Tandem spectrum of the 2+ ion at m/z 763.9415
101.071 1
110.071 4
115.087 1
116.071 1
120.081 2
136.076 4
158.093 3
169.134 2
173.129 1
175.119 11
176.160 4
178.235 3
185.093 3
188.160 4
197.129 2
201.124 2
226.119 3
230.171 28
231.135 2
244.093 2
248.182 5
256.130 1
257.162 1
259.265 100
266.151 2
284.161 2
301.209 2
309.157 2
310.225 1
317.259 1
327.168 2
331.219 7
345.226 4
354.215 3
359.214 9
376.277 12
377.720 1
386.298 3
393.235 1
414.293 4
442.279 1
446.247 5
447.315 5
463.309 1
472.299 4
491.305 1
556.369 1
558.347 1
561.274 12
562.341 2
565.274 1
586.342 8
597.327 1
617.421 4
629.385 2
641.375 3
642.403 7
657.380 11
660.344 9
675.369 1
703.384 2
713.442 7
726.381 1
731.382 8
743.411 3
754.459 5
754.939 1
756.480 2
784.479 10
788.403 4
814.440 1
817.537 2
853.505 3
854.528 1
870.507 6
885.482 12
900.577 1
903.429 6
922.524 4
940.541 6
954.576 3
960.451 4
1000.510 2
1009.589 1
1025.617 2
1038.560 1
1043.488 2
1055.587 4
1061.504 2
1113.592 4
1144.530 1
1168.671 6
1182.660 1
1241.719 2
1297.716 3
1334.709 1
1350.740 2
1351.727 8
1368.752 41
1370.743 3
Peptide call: [TMT6plex]-ELNAPVSIEAVR [high]
Chemical formula: C64[13C]4H116N17[15N]O21
Mass error: +1.1 ppm
Bonds covered: 8 of 11
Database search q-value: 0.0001
Order taken from the database: P5-V6, I8-E9, A10-V11
Peaks accounted for: y1 +R = 175.119 | y3 +AV = 345.226 | y8 = 870.507 | y10 +NA = 1055.587 | y11 +L = 1168.671 | b1 +[TMT6plex]-E = 359.214 | b2 +L = 472.299 | b3 +N = 586.342 | b4 +A = 657.380 | b6 +PV = 853.505 | b7 +S = 940.541 | b9 +IE = 1182.660 | y1-NH3 = 158.093 | y2-NH3 = 257.162 | y10-NH3 = 1038.560 | b7-H2O = 922.524 | a1 = 331.219 | a3 = 558.347 | a4 = 629.385 | parent-H2O^2 = 754.939 | cleaved tag = 230.171

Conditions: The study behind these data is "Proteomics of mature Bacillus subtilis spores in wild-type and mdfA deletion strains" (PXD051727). The sample originates from Bacillus subtilis PY79. Experimental condition: strain: PY79; material: mature spores; extract: high pH reversed-phase peptide fraction; fraction: 3. Cleavage enzyme: trypsin. Instrument used: Orbitrap Fusion.